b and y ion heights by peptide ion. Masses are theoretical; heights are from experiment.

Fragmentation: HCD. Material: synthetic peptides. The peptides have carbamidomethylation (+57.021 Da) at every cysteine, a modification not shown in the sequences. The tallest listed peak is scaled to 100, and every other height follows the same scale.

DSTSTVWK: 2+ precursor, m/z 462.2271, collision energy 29
147.113	39	y1
203.066	37	b2
333.192	82	y2
361.198	8	y6++
432.261	20	y3
533.308	38	y4
620.340	88	y5
721.388	100	y6
808.420	7	y7

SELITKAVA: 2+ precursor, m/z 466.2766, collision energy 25
189.123	7	y2
217.082	100	b2
330.166	47	b3
336.700	2	b6++
358.239	14	y7++
372.219	7	b7++
388.255	9	y4
421.753	4	b8++
443.250	9	b4
489.303	59	y5
544.298	3	b5
602.387	54	y6
672.393	4	b6
715.471	72	y7
743.430	38	b7
842.498	15	b8

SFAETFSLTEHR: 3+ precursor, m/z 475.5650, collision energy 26
175.119	8	y1
235.108	40	b2
271.638	2	y4++
306.145	7	b3
312.178	15	y2
328.180	3	y5++
371.696	7	y6++
441.220	12	y3
445.230	13	y7++
495.754	35	y8++
536.235	2	b5
542.268	43	y4
560.275	23	y9++
595.794	100	y10++
655.352	22	y5
669.328	5	y11++
742.384	47	y6
889.453	20	y7
990.500	17	y8

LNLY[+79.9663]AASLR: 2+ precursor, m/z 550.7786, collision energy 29
175.119	10	y1
228.134	77	b2
288.203	7	y2
341.218	10	b3
375.235	22	y3
437.215	63	y7++
446.272	24	y4
494.237	22	y8++
517.309	64	y5
584.248	5	b4
760.339	93	y6
873.423	100	y7
987.466	26	y8

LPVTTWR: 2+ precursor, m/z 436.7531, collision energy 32
175.119	30	y1
211.144	10	b2
361.198	5	y2
380.211	37	y6++
462.246	12	y3
563.294	100	y4
662.362	68	y5
759.415	39	y6

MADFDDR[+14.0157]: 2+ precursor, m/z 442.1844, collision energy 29
189.135	31	y1
203.085	24	b2
304.162	53	y2
318.112	10	b3
419.188	17	y3
566.257	39	y4
681.284	100	y5
752.321	86	y6

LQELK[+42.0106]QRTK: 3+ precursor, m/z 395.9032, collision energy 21
242.150	14	b2
351.716	4	y5++
371.193	2	b3
404.262	1	y3
408.259	11	y6++
472.780	100	y7++
532.320	3	y4
536.809	68	y8++
702.426	2	y5

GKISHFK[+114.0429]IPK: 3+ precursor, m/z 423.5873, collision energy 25
147.113	7	y1
186.124	22	b2
244.166	30	y2
262.153	9	b5++
299.208	4	b3
335.687	3	b6++
357.250	8	y3
373.732	8	y5++
386.240	2	b4
442.261	23	y6++
456.756	13	b7++
485.777	36	y7++
513.298	18	b8++
523.299	13	b5
542.319	100	y8++
561.825	6	b9++
599.388	16	y4
606.367	4	y9++
670.367	2	b6
746.456	19	y5
883.515	2	y6
912.505	3	b7
970.547	2	y7
1025.589	3	b8

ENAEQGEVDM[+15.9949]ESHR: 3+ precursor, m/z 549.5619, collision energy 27
175.119	4	y1
244.093	7	b2
312.178	2	y2
315.130	5	b3
338.148	3	y5++
395.661	8	y6++
399.210	4	y3
444.173	2	b4
445.195	15	y7++
509.717	6	y8++
528.253	4	y4
538.227	100	y9++
602.257	45	y10++
666.778	29	y11++
675.288	5	y5
702.296	38	y12++
759.318	5	y13++
790.315	10	y6
889.383	5	y7
1018.426	1	y8
1075.447	4	y9

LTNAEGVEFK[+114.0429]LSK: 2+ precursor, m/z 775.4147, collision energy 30
147.113	10	y1
215.139	15	b2
234.145	16	y2
329.182	14	b3
347.229	17	y3
400.219	20	b4
529.262	7	b5
589.367	15	y4
611.327	5	y10++
668.349	13	y11++
685.352	5	b7
718.873	8	y12++
736.435	19	y5
865.478	48	y6
964.546	17	y7
1021.568	100	y8
1150.610	64	y9
1221.647	31	y10
1335.690	18	y11

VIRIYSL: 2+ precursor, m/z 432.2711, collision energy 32
132.102	81	y1
219.134	63	y2
369.261	59	b3
482.345	35	b4
645.408	69	b5
651.382	100	y5
732.440	79	b6
764.466	73	y6

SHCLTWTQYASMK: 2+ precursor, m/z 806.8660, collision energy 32
147.113	9	y1
225.098	100	b2
278.153	7	y2
365.185	14	y3
385.129	40	b3
393.174	3	b6++
436.222	12	y4
498.213	8	b4
589.258	1	b9++
599.286	15	y5
727.344	7	y6
763.350	5	y12++
785.340	3	b6
828.392	13	y7
886.388	2	b7
1014.446	15	b8
1115.519	16	y9
1177.510	2	b9
1228.603	11	y10
1248.547	1	b10
1388.634	17	y11